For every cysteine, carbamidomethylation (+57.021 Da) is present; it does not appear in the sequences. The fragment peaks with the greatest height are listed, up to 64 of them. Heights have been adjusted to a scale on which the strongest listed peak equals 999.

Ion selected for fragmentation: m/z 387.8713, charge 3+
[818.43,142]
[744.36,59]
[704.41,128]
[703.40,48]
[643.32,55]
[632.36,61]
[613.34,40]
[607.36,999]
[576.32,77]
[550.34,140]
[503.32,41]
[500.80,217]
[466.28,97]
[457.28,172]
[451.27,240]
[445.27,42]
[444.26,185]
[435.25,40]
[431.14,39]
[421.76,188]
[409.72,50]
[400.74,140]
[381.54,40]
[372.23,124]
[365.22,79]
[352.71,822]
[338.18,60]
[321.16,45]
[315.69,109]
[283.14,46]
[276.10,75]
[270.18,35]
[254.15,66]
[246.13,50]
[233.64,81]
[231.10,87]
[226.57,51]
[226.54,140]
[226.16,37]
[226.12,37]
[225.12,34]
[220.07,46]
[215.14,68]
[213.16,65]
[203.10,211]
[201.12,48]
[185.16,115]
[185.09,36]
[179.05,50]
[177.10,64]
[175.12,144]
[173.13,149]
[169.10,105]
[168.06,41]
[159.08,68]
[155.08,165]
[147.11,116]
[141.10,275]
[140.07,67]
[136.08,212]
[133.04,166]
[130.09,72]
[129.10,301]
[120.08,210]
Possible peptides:
1. TELDAEDLKK, 90%
Mods: none
Calculated mass: 1160.5925 Da
Mass error: -0.4 ppm
Share of listed intensity explained: 14%
Cleavages seen: 6 of 9
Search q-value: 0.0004
Species: Fervidobacterium changbaicum
Order not fixed by the main ion series: T1-E2, D7-K9
Peak assignments:
ion	m/z
y1	147.11
y4	503.32
y5	632.36
y6	703.40
y7	818.43
y7++	409.72
b2	231.10
y1-H2O	129.10
y1-NH3	130.09
a2	203.10

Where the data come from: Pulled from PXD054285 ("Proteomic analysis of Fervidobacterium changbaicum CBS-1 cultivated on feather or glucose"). The sample analysed here came from Fervidobacterium changbaicum. Experimental condition: strain: CBS-1; genome: CP026721. Proteins were digested with trypsin. Instrument used: Orbitrap Exploris 480.